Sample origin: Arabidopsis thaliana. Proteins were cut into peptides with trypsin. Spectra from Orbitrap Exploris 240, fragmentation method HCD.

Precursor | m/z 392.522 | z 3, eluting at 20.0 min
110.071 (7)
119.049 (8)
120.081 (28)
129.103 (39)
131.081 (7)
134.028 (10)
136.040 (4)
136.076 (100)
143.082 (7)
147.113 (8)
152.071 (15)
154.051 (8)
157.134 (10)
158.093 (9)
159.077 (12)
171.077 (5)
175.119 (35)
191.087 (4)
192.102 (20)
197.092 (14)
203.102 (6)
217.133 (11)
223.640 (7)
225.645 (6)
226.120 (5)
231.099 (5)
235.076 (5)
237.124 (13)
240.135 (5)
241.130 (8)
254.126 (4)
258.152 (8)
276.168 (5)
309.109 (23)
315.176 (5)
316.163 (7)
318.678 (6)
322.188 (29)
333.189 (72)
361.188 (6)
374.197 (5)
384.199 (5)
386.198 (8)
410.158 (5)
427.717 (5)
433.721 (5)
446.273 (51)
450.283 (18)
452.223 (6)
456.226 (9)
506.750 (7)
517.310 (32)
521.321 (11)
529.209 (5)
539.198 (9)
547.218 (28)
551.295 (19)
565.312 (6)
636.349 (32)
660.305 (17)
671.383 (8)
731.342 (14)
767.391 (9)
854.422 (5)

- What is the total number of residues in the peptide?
  The peptide is 10 residues long.

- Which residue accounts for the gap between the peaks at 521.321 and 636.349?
  The two peaks differ by 115.028; this matches aspartate (D), residue mass 115.027.

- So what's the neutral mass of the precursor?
  In daltons, 1174.544, from (m/z − 1.00728) × 3.

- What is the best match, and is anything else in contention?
  YTGSMDAFRK
ID confidence: confident

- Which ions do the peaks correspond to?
  y1 +K at 147.113 | y3 +FR at 450.283 | y3++ at 225.645 | y4 +A at 521.321 | y5 +D at 636.349 | y5++ at 318.678 | y6 +M at 767.391 | y6++ at 384.199 | y7 +S at 854.422 | y7++ at 427.717 | y8++ +G at 456.226 | y9++ +T at 506.750 | y1-H2O at 129.103 | y3-NH3++ at 217.133 | a2 at 237.124 | imm. F at 120.081 | imm. Y at 136.076

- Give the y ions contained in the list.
  y1, y3, y4, y5, y6, y7, y8 and y9.

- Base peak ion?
  That's imm. Y at m/z 136.076, in other words the immonium ion of tyrosine.

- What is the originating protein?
  Mitochondrial carnitine/acylcarnitine carrier-like protein (BOU, Q93XM7), residues 251 to 260 (shared; other genes: 2).